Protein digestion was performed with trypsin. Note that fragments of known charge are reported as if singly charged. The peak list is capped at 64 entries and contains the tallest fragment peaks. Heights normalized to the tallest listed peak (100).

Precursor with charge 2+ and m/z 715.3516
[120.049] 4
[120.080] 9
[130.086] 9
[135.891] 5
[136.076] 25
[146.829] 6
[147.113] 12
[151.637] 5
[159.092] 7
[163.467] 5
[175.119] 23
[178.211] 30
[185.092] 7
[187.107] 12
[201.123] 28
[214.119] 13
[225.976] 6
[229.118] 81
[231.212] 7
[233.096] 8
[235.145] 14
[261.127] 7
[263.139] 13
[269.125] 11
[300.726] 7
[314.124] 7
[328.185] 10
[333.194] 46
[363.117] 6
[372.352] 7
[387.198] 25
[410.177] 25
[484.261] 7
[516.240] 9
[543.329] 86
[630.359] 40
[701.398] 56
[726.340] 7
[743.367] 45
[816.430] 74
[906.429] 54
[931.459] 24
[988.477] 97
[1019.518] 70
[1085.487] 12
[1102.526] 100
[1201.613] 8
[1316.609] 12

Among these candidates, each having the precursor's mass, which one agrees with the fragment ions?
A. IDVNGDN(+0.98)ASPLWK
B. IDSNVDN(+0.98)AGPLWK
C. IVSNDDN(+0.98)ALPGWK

Answer: A, IDVNGDN(+0.98)ASPLWK.

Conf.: 0.99
Peak annotations: y1-NH3 130.086 | y1 147.113 | imm W 159.092 | internal SP 185.092 | a2 201.123 | internal VN 214.119 | b2 229.118 | b3 328.185 | y2 333.194 | y4 543.329 | y5 630.359 | y6 701.398 | y7 816.430 | y8 931.459 | y9 988.477 | y10-NH3 1085.487 | y10 1102.526 | y12 1316.609